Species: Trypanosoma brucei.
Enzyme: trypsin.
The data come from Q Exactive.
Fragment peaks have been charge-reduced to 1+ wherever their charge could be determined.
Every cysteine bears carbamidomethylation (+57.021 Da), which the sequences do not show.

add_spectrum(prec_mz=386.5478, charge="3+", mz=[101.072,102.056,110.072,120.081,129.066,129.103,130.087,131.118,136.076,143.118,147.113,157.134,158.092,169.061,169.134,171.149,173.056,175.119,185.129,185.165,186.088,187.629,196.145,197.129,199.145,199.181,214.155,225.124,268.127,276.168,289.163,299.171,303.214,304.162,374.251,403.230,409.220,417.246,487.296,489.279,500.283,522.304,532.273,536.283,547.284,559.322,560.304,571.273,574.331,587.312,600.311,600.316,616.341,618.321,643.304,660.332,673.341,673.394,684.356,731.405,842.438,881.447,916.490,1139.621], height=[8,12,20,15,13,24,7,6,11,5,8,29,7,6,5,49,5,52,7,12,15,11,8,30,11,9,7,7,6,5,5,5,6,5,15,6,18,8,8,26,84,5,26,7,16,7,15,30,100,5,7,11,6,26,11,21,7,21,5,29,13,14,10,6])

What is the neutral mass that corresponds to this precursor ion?
That works out to 1156.622 Da: (m/z − 1.00728) × 3.

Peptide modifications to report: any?
No.

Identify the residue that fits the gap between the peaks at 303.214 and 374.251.
The spacing of 71.037 matches alanine (A), whose residue mass is 71.037.

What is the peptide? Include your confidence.
QIGQLEDAKR - 0.99

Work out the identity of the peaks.
* 175.119 = y1+
* 731.405 = y6+
* 489.279 = y4+
* 618.321 = y5+
* 409.220 = b4-H2O+
* 374.251 = y3+
* 842.438 = y7-NH3+
* 102.056 = immonium E
* 187.629 = y3++
* 916.490 = y8+
* 101.072 = a1+
* 214.155 = a2+
* 600.311 = y5-H2O+
* 158.092 = y1-NH3+
* 225.124 = b2-NH3+
* 303.214 = y2+
* 299.171 = b3+
* 522.304 = b5-H2O+

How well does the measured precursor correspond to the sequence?
That is an error of +1.3 ppm, since the calculated m/z is 386.5473.

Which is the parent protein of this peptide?
Nuclear segregation protein (Tb10.61.2670, Q388I7), residues 158 to 167.

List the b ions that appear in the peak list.
b3.